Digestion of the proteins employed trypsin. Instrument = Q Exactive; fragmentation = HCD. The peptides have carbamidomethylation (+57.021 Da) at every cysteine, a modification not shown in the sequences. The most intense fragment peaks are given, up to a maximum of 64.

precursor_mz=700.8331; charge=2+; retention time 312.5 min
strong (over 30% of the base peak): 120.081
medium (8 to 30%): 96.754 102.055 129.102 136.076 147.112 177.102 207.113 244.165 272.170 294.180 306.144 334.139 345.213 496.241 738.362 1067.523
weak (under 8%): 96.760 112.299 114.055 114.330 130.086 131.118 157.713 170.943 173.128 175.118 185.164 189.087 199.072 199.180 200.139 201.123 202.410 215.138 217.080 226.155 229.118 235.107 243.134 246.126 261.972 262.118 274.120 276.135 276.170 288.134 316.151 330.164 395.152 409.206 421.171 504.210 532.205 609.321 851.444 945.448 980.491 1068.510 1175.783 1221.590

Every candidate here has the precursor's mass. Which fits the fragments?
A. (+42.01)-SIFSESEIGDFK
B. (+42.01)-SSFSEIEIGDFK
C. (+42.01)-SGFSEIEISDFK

Best fit: C
b and y ions matched in the spectrum: 4 for A, 4 for B and 11 for C.

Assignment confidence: secure, 99%
Annotated peaks:
m/z 102.06: a(1)
m/z 120.08: imm. F
m/z 129.10: y(1)-H2O
m/z 130.09: y(1)-NH3
m/z 147.11: y(1)
m/z 173.13: internal-IS-CO
m/z 189.09: internal-SE-CO
m/z 199.07: internal-SE-H2O
m/z 201.12: internal-IS
m/z 207.11: internal-FS-CO
m/z 215.14: internal-EI-CO
m/z 217.08: internal-SE
m/z 235.11: internal-FS
m/z 243.13: internal-EI
m/z 276.17: y(2)-H2O
m/z 294.18: y(2)
m/z 306.14: a(3)
m/z 316.15: internal-ISD
m/z 330.16: internal-SEI
m/z 334.14: b(3)
m/z 409.21: y(3)
m/z 421.17: b(4)
m/z 496.24: y(4)
m/z 532.21: b(5)-H2O
m/z 609.32: y(5)
m/z 738.36: y(6)
m/z 851.44: y(7)
m/z 980.49: y(8)
m/z 1067.52: y(9)